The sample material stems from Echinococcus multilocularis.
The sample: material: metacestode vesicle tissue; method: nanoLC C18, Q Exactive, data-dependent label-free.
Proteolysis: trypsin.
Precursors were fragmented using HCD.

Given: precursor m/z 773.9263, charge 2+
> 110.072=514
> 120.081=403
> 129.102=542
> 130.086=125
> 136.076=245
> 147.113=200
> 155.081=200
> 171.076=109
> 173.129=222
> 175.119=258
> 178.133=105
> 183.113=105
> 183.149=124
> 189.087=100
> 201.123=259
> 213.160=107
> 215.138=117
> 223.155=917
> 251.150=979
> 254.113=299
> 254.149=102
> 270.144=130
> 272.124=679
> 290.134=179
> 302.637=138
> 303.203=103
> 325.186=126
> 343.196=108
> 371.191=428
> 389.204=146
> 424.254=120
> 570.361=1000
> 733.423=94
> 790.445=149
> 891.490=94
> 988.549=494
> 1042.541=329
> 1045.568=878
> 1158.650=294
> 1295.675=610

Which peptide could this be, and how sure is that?
TSTVLGPTGYPGLGVK (prob. 99%)

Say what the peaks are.
- 129.102: y1-H2O
- 130.086: y1-NH3
- 136.076: immonium Y
- 147.113: y1
- 155.081: int. GP
- 171.076: b2-H2O
- 173.129: int. TV-CO
- 183.113: int. TV-H2O
- 189.087: b2
- 201.123: int. TV
- 213.160: int. VL
- 272.124: b3-H2O
- 290.134: b3
- 303.203: y3
- 325.186: int. PGLG
- 371.191: b4-H2O
- 389.204: b4
- 424.254: int. PGLGV
- 570.361: y6
- 733.423: y7
- 790.445: y8
- 891.490: y9
- 988.549: y10
- 1045.568: y11
- 1158.650: y12

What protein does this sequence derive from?
Nuclear pore complex protein Nup54 (EmuJ_000893700, A0A068YDB8), residues 567 to 582.

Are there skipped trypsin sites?
No site was missed.

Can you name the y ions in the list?
y1, y3, y6, y7, y8, y9, y10, y11 and y12.

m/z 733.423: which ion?
Ion: y7. m/z: 733.423. Corresponds to the last 7 residues (YPGLGVK), charge 1+.